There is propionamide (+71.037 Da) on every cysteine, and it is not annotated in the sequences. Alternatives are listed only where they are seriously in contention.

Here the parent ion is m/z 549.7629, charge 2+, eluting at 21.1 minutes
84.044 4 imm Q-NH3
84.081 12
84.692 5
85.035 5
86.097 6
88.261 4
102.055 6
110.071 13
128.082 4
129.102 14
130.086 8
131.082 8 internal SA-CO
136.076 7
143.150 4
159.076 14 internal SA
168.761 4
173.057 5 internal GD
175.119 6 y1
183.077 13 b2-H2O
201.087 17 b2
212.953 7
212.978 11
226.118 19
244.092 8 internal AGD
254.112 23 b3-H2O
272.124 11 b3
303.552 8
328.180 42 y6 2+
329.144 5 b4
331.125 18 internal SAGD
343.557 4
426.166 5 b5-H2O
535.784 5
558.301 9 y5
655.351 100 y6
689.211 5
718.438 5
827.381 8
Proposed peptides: {"(ac)-ASAGDPPTGQR": "99%"}
Modified residues: acetylation on the N-terminus; Molecular formula: C44H71N15O18; Explained intensity: 64%; Protein match: small monomeric GTPase (A0AAA9SGM6); Location: 2-12; Organism: Bos taurus; Neutral mass: 1097.511 Da

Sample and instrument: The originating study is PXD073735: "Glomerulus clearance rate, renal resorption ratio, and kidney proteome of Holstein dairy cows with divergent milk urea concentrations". organism=Bos taurus. The proteins had been digested by trypsin. The mass spectrometer was Q Exactive HF.